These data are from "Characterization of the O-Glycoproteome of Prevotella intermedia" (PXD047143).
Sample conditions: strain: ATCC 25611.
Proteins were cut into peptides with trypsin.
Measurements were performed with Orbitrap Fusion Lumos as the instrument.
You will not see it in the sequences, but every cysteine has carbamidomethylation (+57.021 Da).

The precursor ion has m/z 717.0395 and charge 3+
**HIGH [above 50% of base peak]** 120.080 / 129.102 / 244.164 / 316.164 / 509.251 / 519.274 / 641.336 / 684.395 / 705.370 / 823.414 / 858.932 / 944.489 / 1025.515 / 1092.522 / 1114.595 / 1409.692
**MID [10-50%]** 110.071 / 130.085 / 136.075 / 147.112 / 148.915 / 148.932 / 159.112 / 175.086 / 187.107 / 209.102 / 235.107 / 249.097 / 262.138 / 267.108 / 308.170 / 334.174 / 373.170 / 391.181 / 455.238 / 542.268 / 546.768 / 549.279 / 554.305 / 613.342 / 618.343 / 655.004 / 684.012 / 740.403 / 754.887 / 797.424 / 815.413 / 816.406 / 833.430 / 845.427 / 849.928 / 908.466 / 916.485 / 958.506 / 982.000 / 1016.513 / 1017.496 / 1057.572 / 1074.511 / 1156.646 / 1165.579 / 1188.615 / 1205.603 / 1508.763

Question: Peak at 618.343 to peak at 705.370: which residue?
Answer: A residue mass of 87.032, that of serine (S), matches the observed gap of 87.027.

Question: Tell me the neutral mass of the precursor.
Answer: Evaluating 3 × (m/z − 1.00728) gives 2148.097 Da.

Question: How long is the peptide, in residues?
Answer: Number of residues: 19.

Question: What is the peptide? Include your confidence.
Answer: VSFVAHVGFLGW(+15.99)QSVKEDK, probability 90%

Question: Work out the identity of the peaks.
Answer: 705.370 is y6, 129.102 is y1-H2O, 120.080 is immonium F, 1092.522 is y9, 1409.692 is y12, 858.932 is y15++, 641.336 is b6, 509.251 is y8-H2O++, 944.489 is b9, 316.164 is b3-H2O, 1025.515 is y18++, 823.414 is y14++, 1114.595 is b11, 519.274 is y4, 159.112 is a2, 187.107 is b2, 833.430 is y7, 262.138 is y2, 1017.496 is y8-H2O, 982.000 is y17++, 816.406 is y7-NH3, 740.403 is b7, 1508.763 is y13, 908.466 is y16++, 147.112 is y1, 334.174 is b3, 308.170 is int VAH, 110.071 is immonium H, 618.343 is y5, 209.102 is int AH, 391.181 is y3, 797.424 is b8, 373.170 is y3-H2O, 684.012 is y18+++, 1205.603 is y10, 130.085 is y1-NH3, 1074.511 is y9-H2O, 235.107 is int SF, 455.238 is int FVAH, 613.342 is a6, 655.004 is y17+++, 815.413 is y7-H2O, 1016.513 is y18-H2O++, 1057.572 is b10, 754.887 is y13++, 546.768 is y9++, 849.928 is y15-H2O++